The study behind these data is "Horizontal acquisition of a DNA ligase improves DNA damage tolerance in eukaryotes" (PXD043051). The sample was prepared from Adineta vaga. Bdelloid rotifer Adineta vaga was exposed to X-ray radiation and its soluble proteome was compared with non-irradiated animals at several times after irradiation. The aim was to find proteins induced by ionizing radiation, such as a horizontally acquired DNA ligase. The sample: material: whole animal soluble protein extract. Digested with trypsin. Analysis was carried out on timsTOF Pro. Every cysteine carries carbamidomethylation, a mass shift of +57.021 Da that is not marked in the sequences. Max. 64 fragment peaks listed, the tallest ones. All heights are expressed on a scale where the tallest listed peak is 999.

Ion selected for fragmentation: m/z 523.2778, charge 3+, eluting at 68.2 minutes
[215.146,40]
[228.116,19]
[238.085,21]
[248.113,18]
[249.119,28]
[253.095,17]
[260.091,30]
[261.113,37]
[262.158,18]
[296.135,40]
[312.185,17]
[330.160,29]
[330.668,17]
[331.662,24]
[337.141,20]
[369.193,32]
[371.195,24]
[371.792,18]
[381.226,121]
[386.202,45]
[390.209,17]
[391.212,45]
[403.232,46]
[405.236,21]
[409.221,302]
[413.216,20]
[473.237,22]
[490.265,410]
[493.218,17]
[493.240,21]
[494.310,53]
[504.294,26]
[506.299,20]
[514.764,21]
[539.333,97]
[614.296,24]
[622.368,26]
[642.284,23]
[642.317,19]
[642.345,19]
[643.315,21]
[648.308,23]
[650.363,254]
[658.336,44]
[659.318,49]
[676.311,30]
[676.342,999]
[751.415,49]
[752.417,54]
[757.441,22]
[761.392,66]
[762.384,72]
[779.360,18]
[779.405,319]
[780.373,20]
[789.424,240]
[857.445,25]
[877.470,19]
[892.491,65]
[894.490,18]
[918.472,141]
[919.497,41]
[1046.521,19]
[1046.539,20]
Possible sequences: {"HDDVLKAIWSIDR": 0.90}
Mods: none | Theoretical neutral mass: 1566.8154 Da | Explained intensity: 55% | Cleavages seen: 5 of 12 | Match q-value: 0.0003 | Measured neutral mass: 1566.812 Da | Order not shown by the fragments: H1-D2, D3-A7, I11-R13
Peaks accounted for:
403.232,y3
490.265,y4
676.342,y5
789.424,y6
253.095,b2
779.405,b7
390.209,b7²⁺
892.491,b8
386.202,y3-NH3
473.237,y4-NH3
658.336,y5-H2O
659.318,y5-NH3
330.160,y5-NH3²⁺
761.392,b7-H2O
762.384,b7-NH3
751.415,a7